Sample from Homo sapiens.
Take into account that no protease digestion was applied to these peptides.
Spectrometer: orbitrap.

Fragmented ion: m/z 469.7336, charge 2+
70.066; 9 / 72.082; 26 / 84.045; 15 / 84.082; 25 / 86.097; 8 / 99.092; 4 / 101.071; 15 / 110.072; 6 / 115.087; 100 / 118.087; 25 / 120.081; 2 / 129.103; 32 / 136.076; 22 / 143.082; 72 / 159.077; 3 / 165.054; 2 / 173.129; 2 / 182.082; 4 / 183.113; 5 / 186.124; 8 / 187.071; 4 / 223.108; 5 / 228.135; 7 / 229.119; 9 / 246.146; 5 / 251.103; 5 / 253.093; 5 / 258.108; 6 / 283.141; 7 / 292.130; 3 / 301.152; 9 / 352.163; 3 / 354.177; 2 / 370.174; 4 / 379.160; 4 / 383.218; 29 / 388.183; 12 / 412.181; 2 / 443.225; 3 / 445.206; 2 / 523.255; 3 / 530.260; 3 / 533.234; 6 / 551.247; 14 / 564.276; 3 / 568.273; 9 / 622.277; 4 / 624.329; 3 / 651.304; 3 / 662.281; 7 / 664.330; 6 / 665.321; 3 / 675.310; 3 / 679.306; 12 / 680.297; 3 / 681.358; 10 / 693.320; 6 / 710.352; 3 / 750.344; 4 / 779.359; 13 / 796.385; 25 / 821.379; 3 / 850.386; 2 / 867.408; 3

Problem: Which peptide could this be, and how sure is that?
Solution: AADGKSYQV, 99%

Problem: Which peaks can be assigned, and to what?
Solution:
118.087 y1
246.146 y2
624.329 y5
681.358 y6
796.385 y7
143.082 b2
258.108 b3
443.225 b5
530.260 b6
693.320 b7
821.379 b8
228.135 y2-H2O
229.119 y2-NH3
664.330 y6-NH3
779.359 y7-NH3
850.386 y8-NH3
675.310 b7-H2O
115.087 a2
159.077 internal AD-CO
186.124 internal GK
187.071 internal AD
223.108 internal SY-CO
251.103 internal SY
292.130 internal YQ
301.152 internal DGK
379.160 internal SYQ
388.183 internal DGKS
72.082 Imm-V
84.045 Imm-Q-NH3
84.082 Imm-K-NH3
101.071 Imm-Q
136.076 Imm-Y

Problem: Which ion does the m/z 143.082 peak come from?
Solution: The m/z 143.082 peak is b2, meaning the first 2 residues (AA), charge 1+.

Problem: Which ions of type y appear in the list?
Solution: y1, y2, y5, y6 and y7.

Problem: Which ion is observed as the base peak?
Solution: At m/z 115.087: a2, corresponding to the first 2 residues (AA), charge 1+, minus CO.